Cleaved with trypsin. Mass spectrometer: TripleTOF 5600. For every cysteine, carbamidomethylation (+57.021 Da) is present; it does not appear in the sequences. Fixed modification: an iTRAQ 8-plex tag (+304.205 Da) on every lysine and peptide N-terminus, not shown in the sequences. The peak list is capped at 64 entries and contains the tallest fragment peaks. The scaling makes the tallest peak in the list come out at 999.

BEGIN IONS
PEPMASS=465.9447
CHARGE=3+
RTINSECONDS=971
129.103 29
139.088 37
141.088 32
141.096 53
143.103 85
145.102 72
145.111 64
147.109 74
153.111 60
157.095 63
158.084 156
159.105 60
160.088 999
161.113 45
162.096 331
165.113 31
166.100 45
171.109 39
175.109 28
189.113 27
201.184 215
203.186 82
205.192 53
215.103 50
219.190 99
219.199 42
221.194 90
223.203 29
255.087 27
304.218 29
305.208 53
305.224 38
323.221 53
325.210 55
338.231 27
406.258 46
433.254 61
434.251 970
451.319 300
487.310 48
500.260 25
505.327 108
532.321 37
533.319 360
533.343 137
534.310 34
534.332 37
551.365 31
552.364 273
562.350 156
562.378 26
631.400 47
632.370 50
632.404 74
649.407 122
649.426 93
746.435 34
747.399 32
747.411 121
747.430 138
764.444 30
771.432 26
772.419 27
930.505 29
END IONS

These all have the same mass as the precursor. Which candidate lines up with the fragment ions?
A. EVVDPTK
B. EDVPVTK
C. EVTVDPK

Choose A, EVVDPTK.

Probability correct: 0.99
Fragment matches:
| m/z | ion |
|---|---|
| 325.210 | y3++ |
| 406.258 | a1 |
| 434.251 | b1 |
| 451.319 | y1 |
| 505.327 | a2 |
| 533.319 | b2 |
| 552.364 | y2 |
| 631.400 | y3-H2O |
| 632.404 | b3 |
| 649.426 | y3 |
| 746.435 | y4-H2O |
| 747.411 | b4 |
| 764.444 | y4 |